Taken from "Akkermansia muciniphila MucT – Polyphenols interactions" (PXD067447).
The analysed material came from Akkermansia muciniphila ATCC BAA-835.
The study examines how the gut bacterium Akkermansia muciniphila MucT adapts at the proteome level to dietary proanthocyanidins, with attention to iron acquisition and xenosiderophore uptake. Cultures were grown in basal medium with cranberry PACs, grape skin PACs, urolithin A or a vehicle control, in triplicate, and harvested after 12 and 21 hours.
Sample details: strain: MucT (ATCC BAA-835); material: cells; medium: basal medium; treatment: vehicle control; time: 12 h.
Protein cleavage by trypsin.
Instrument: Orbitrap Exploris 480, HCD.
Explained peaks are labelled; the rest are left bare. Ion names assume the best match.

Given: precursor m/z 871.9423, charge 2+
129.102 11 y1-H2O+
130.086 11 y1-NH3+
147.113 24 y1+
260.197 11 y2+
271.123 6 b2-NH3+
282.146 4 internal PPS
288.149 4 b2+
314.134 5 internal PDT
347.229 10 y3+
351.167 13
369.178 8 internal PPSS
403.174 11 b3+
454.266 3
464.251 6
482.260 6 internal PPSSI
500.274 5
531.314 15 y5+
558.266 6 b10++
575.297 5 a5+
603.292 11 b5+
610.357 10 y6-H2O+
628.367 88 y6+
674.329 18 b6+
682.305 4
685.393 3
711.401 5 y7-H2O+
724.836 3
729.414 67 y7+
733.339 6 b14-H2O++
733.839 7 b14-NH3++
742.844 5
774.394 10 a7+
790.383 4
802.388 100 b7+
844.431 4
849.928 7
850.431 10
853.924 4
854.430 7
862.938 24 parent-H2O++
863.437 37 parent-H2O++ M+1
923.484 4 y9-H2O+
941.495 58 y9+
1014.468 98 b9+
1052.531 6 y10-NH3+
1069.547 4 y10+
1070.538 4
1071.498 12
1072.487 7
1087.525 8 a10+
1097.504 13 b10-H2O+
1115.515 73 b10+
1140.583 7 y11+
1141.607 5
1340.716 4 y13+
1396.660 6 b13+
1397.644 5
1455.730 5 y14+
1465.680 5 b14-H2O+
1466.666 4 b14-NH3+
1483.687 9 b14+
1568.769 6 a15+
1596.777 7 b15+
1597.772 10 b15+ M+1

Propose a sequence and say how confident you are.
MRDSIAQPDTPPSSIK, probability 0.99

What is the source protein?
Flotillin-like protein FloA (floA, B2UQ16), residues 334 to 349.